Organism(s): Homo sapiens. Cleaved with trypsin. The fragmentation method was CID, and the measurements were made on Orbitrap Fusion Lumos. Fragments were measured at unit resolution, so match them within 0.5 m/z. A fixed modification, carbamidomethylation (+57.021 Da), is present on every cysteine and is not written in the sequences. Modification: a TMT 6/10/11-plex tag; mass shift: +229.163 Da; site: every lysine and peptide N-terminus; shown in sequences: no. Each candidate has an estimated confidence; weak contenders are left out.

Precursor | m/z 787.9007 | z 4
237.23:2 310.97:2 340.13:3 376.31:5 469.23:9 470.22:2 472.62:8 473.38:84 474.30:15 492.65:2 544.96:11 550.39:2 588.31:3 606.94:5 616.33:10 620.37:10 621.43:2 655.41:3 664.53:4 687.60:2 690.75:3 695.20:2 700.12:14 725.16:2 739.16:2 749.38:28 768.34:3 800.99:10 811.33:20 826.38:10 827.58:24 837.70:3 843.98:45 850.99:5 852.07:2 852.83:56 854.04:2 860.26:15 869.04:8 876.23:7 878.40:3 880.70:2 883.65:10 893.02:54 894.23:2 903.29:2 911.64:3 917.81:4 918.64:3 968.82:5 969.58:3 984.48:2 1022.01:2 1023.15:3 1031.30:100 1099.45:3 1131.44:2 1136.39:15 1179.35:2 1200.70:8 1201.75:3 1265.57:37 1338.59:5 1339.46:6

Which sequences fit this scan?
- EQEPIGTDLDAVRT(+79.97)PEPLEEFPK [almost certain, 99%]

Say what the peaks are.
{"237.23": "y2^2+", "376.31": "y1", "469.23": "b2-H2O", "470.22": "b2-H2O M+1", "473.38": "y2", "474.30": "y2 M+1", "544.96": "y7^2+", "588.31": "a3", "616.33": "b3", "620.37": "y3", "621.43": "y3 M+1", "700.12": "b11^2+", "749.38": "y4 or b12^2+", "826.38": "b5 or y11^2+", "827.58": "b13^2+", "869.04": "b14-H3PO4^2+", "876.23": "y12^2+", "878.40": "y5", "883.65": "b6", "911.64": "y13^2+", "984.48": "b7", "1022.01": "b16-H2O^2+", "1031.30": "b16^2+", "1099.45": "b8", "1136.39": "b18^2+", "1265.57": "b20^2+"}